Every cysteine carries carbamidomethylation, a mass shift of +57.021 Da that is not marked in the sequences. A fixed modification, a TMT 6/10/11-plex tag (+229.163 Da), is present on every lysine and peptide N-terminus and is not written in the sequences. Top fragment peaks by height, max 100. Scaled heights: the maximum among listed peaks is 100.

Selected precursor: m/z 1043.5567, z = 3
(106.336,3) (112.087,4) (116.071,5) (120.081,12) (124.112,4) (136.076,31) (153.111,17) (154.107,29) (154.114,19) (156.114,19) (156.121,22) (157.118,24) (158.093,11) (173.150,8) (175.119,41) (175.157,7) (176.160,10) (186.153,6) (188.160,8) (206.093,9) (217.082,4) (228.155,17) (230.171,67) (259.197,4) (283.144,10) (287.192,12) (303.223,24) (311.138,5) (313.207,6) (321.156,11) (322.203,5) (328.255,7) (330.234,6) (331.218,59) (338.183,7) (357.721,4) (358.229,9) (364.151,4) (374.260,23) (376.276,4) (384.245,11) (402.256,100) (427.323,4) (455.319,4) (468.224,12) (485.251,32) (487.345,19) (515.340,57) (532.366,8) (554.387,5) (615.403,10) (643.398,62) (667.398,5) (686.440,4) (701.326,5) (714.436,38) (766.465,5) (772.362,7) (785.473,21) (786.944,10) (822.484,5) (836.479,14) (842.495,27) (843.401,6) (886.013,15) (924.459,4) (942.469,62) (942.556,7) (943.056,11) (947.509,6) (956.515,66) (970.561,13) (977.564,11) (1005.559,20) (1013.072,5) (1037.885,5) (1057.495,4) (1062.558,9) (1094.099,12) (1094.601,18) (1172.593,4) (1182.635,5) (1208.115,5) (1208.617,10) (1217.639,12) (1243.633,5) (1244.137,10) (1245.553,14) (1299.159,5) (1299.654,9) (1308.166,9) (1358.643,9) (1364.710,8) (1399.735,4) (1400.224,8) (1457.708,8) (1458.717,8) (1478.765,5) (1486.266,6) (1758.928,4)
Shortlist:
1. TAIQAAGYPDKVVIGM(+15.99)D(-18.01)VAASEFYR, probability 0.35
2. another sequence or form, probability 0.65
Fragment ions: y1 (175.119) | y2 (338.183) | y3 (485.251) | y5 (701.326) | y6 (772.362) | y7 (843.401) | y8 (942.469) | y15(2+) (956.515) | y17(2+) (1062.558) | y19(2+) (1172.593) | y20(2+) (1208.115) | y21(2+) (1243.633) | y24(2+) (1399.735) | b1 (331.218) | b2 (402.256) | b3 (515.340) | b4 (643.398) | b5 (714.436) | b6 (785.473) | b7 (842.495) | b8 (1005.559) | b10 (1217.639) | b17(2+) (1094.099) | y1-NH3 (158.093) | y2-NH3 (321.156) | y3-NH3 (468.224) | y8-H2O (924.459) | y15-H2O(2+) (947.509) | y22-NH3(2+) (1299.159) | b2-H2O (384.245) | a1 (303.223) | a2 (374.260) | a3 (487.345) | a4 (615.403) | a5 (686.440) | a8 (977.564) | prec-NH3(3+) (1037.885) | int SE (217.082) | int FY-CO (283.144) | int FY (311.138) | int SEF (364.151) | R-NH3 immonium (112.087) | F immonium (120.081) | Y immonium (136.076) | whole tag (230.171) | b17(2+) iso1 (1094.601) | y20(2+) iso1 (1208.617) | y21(2+) iso1 (1244.137) | y22-NH3(2+) iso1 (1299.654)

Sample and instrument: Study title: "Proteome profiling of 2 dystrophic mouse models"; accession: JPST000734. The origin of the sample is Mus musculus. Conditions of this sample: strain: C57BL/6 background; material: tibialis anterior muscle; health: mixed: healthy and Duchenne muscular dystrophy models; time: 16 weeks of age; multiplexed genotypes: wild type, mdx, mdx52 (3 mice each); fraction: IEF fraction 51. The digest was prepared with trypsin. For these measurements the instrument was Q Exactive and fragmentation was done by HCD.